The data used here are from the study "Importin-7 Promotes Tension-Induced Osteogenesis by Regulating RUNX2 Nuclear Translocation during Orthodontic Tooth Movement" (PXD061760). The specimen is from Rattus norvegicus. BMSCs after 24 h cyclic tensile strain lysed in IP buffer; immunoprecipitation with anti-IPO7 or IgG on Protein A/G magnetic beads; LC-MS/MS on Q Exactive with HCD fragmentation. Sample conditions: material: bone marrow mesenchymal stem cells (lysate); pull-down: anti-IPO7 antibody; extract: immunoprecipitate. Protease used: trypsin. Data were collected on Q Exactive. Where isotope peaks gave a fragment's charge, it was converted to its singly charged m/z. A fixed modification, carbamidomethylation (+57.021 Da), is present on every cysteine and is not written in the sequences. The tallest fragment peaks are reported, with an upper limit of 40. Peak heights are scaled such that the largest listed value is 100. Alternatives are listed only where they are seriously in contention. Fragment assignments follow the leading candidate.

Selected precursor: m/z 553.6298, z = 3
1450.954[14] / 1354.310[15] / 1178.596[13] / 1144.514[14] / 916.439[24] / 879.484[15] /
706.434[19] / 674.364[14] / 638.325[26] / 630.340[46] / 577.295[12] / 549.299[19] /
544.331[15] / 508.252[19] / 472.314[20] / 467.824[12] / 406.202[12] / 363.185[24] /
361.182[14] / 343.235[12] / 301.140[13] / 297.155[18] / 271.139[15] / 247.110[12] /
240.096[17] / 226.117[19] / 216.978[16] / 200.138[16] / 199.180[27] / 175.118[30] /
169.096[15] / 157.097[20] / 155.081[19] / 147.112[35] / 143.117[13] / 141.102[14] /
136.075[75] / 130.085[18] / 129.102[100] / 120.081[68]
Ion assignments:
mz,ion
129.102,a(2)
130.085,y(1)-NH3
147.112,y(1)
157.097,b(2)
226.117,internal PGA
271.139,b(3)
297.155,internal PGAA
363.185,y(3)
630.340,y(6)
638.325,y(13)++
916.439,b(10)
1178.596,y(12)
ID: GVNLPGAAVDLPAVSEK, carrying a sodium ion in place of a proton (+21.982 Da) at an undetermined site
Certainty: 90%
Precursor neutral mass: 1657.868 Da